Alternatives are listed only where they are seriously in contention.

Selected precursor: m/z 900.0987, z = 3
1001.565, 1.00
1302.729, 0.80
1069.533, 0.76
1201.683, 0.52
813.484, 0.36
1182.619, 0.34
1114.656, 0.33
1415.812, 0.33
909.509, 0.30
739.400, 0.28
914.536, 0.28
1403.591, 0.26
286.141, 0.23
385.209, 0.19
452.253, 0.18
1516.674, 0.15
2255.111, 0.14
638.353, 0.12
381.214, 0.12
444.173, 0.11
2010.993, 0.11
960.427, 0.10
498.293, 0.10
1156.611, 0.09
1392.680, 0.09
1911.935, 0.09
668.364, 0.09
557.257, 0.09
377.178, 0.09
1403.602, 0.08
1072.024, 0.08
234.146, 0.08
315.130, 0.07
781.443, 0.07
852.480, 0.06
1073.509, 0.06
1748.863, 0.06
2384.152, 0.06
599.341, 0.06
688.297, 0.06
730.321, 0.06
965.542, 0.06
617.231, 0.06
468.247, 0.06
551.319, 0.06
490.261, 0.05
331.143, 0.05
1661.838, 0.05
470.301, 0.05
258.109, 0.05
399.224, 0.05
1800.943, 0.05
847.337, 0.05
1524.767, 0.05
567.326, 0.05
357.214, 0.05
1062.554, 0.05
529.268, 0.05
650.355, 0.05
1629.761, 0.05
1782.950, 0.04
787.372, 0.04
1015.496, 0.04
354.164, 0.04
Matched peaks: y10 1069.53, y11 1182.62, y9 909.51, y7 739.40, b12 1403.59, y4 452.25, b13 1516.67, y20 2255.11, y6 638.35, y3 381.21, b4 444.17, y18 2010.99, y17 1911.94, b5 557.26, y2 234.15, b3 315.13, y8 852.48, y16 1748.86, y21 2384.15, b6 688.30, y5 551.32, internal IC[Carbamidomethyl]G 331.14, y15 1661.84, y14 1524.77, b14 1629.76, b7 787.37
Plausible peptides:
1. ADQELMVYSHDNIIC[Carbamidomethyl]GITSVAFSK - confident, 99%
Explained intensity: 39% | Cleavages seen: 19 of 23 | Order taken from the database: A1-Q3, D11-N12, S23-K24

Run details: Species sampled: Danio rerio. The study asks how Notch signaling affects bone regeneration after mandibular injury in zebrafish, using pharmacological Notch inhibition and conditional transgenic Notch stimulation. Proteomics of the regenerating mandible tissue was used to examine how Notch shapes the metabolic landscape of the callus. Sample conditions: material: regenerating mandible tissue. The sample was digested using trypsin. Note that the instrument was Q Exactive HF. Processing: isotope clusters collapsed and converted to charge 1; other peaks left as measured.